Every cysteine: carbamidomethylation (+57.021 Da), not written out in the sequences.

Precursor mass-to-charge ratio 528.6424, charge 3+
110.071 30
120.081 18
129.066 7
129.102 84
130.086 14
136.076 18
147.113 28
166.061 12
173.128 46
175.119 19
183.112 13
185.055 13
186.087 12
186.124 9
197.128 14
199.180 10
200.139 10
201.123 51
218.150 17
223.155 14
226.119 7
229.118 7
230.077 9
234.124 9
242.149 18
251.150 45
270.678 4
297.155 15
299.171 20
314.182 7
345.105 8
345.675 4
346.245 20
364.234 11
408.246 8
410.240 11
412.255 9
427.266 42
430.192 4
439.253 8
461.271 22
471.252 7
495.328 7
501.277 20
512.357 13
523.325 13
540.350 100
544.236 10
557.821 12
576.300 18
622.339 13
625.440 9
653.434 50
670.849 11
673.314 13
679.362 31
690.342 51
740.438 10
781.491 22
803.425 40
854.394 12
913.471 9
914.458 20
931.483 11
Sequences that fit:
#1 KGQLLIQLNDDKAK, 99%
Mods: none; Molecular formula: C69H122N20O22; Calculated monoisotopic mass: 1582.9043 Da; Error: +0.7 ppm; Intensity explained: 64%; Bond coverage: 12 of 13; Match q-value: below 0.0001; Observed mass: 1582.905 Da
Ion assignments:
y1-18: 129.102
y1-17: 130.086
y1: 147.113
int GQ: 186.087
b2: 186.124
y2-18: 200.139
y2-17: 201.123
y2: 218.150
int ND: 230.077
int QL: 242.149
b5(2+): 270.678
b3-17: 297.155
int GQL: 299.171
b3: 314.182
int NDD: 345.105
y6(2+): 345.675
y3: 346.245
b4-17: 410.240
int GQLL: 412.255
b4: 427.266
int DDKA: 430.192
y4: 461.271
a5: 512.357
b5-17: 523.325
b5: 540.350
y5: 576.300
a6: 625.440
b6: 653.434
y6-17: 673.314
y6: 690.342
b7: 781.491
y7: 803.425
y8-18: 913.471
y8-17: 914.458
y8: 931.483

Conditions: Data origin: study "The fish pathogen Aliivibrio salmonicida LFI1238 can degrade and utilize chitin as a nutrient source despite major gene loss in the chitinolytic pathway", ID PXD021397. Biological source: Aliivibrio salmonicida LFI1238. Sample conditions: strain: LFI1238; medium: minimal medium with 1% beta-chitin as sole carbon source; time: mid-exponential phase. Cleaved with trypsin. Fragmentation was carried out by HCD, with Q Exactive as the instrument.